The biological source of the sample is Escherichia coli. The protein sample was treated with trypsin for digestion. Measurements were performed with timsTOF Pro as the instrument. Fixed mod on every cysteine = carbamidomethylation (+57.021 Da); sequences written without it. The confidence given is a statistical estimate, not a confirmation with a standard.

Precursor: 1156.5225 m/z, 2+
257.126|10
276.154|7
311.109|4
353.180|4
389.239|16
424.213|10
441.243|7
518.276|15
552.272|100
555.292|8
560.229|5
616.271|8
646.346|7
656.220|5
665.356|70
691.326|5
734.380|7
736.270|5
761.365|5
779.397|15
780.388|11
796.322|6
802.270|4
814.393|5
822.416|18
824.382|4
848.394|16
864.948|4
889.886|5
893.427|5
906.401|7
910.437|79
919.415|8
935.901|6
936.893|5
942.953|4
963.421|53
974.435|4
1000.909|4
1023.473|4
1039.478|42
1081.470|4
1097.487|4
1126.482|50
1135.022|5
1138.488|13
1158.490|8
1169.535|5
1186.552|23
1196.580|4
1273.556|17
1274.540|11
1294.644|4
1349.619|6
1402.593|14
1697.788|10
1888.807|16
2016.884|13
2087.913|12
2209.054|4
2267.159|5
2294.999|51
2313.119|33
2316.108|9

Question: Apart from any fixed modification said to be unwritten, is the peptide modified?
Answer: Yes. The peptide carries the following: cyclisation to pyroglutamate on the N-terminus.

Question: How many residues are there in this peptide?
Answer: 19 residues long.

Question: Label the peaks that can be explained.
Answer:
276.15 → y2 +EK
389.24 → y3 +I
518.28 → y4 +E
646.35 → y5 +Q
761.37 → y6 +D
848.39 → y7 +S
963.42 → y8 +D
1126.48 → y9 +Y
1273.56 → y10 +F
1402.59 → y11 +E
1888.81 → y15
2016.88 → y16 +Q
2087.91 → y17 +A
424.21 → b4
552.27 → b5 +Q
665.36 → b6 +L
779.40 → b7 +N
910.44 → b8 +M
1039.48 → b9 +E
1186.55 → b10 +F
1349.62 → b11 +Y
935.90 → y15-H2O++
893.43 → b8-NH3
1169.54 → b10-NH3
441.24 → internal-LAQQ

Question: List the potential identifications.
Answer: [-17.0265]-QLAQQLNMEFYDSDQEIEK (0.99)